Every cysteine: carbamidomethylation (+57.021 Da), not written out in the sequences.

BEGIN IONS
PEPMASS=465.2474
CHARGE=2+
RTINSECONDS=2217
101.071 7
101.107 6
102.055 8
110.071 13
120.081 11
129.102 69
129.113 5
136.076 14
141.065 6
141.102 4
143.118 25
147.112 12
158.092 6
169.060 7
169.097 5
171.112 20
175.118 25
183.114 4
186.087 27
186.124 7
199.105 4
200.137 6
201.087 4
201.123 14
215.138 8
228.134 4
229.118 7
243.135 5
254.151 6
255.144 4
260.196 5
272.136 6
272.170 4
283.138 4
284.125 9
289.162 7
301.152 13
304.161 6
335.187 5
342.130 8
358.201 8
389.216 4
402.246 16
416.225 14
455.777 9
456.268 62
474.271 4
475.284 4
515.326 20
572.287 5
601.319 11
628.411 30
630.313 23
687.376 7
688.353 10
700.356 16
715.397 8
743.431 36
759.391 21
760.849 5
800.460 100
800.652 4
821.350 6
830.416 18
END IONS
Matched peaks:
m/z 147.112: y1
m/z 260.196: y2
m/z 601.319: y5
m/z 688.353: y6
m/z 759.391: y7
m/z 830.416: y8
m/z 171.112: b2
m/z 129.102: y1-H2O
m/z 358.201: y3-NH3
m/z 143.118: a2
m/z 101.107: imm(K)
m/z 102.055: imm(E)
Assignment: VAASPEDLK - 99%
Molecular formula: C40H68N10O15
Mass error: -6.8 ppm
Intensity explained: 25%
Protein: Small ribosomal subunit protein mS27 (Mrps27, G3HIT8)
Residues: 266-274
Protein's organism: Cricetulus griseus
Order taken from the database: P5-D7
Probable second peptide in the scan: KGDLLLNR, charge 2, m/z 464.78; its peaks: y1 175.118, b2 186.124, y2 289.162, y3 402.246, y4 515.326, y5 628.411, y7 800.460

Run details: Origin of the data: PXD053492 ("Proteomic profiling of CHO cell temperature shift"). The sample analysed here came from Cricetulus griseus. Sample conditions: strain: CHO-K1 (monoclonal antibody producing); material: cells; medium: SFM-II; treatment: temperature shift to 31 °C. Digest: trypsin. Mass spectrometer: Orbitrap Eclipse. Fragmentation method: HCD.